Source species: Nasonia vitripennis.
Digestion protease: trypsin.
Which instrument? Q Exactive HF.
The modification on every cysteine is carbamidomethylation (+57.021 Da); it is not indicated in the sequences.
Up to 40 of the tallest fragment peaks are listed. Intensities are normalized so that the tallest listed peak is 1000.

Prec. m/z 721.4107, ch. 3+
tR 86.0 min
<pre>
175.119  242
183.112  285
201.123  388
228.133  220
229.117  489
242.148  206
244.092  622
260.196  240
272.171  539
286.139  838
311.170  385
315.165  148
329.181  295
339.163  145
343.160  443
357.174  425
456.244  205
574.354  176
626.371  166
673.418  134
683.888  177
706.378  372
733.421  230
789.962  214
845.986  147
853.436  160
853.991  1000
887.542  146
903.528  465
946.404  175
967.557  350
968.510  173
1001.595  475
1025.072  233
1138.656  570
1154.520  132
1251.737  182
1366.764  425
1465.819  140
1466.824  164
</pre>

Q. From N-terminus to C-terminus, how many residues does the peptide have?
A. The peptide has 21 residues.

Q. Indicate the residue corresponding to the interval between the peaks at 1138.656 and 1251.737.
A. The match is leucine or isoleucine (L/I): gap 113.081, residue mass 113.084.

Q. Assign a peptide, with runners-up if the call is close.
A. IDGAVGALVDIHNTLVNSLIK (prob. 0.99)

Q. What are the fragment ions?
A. 853.991 = y16++ | 286.139 = b3 | 244.092 = int. DGA | 1138.656 = y10 | 229.117 = b2 | 1001.595 = y9 | 903.528 = y17++ | 343.160 = int. DGAV | 1366.764 = y12 | 357.174 = b4 | 201.123 = a2 | 967.557 = y19++ | 329.181 = a4 | 260.196 = y2 | 1025.072 = y20++ | 733.421 = y13++ | 228.133 = int. GAV | 789.962 = y14++ | 242.148 = int. GAL | 456.244 = b5 | 1251.737 = y11 | 683.888 = y12++ | 574.354 = y5 | 626.371 = y11++ | 1466.824 = y13 isotope | 315.165 = int. NSL | 339.163 = b4-H2O | 1465.819 = y13 | 673.418 = y6